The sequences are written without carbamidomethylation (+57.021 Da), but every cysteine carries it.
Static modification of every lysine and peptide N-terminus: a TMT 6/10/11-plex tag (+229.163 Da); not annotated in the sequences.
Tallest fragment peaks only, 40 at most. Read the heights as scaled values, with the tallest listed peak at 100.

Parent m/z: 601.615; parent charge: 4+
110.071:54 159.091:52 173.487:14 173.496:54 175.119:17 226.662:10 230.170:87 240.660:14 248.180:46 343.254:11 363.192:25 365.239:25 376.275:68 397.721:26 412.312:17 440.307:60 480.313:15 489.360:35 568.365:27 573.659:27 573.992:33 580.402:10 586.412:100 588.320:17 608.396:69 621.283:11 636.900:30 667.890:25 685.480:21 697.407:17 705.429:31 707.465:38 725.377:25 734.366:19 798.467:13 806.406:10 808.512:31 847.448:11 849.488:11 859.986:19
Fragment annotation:
ion	m/z
Imm-H	110.071
Imm-W	159.091
tag ion	230.170
y1	376.275
a2	412.312
b2	440.307
y2	489.360
b11(3+)	573.659
b11(3+)+i	573.992
a4	580.402
y3	586.412
internal KDD	588.320
b4	608.396
y7(2+)	636.900
y4	685.480
y8(2+)	705.429
b5	707.465
internal HKDD	725.377
y9(2+)	798.467
b6	808.512
b11(2+)	859.986
Candidates:
1. PIPAVTWHKDDVPLK 0.99
Mods: only the fixed ones; Calculated monoisotopic mass: 2402.4294 Da; Matched intensity: 68%; Backbone bonds with an ion: 10 of 14; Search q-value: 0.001; Neutral mass: 2402.431 Da; Stretches of unproven order: P1-I2, P3-A4, K9-D11

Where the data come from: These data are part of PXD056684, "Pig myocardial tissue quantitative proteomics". This sample is of Sus scrofa domesticus origin. Myocardial proteins were digested with trypsin on 30K filters and labelled with TMT10plex. Peptides were separated on a 50 cm C18 nano-column with a 300 min gradient and analysed on an Orbitrap Fusion by DDA with HCD fragmentation. Conditions of this sample: strain: Large White; material: myocardial tissue. Protein digestion was performed with trypsin. The fragmentation method was HCD, and the measurements were made on Orbitrap Fusion.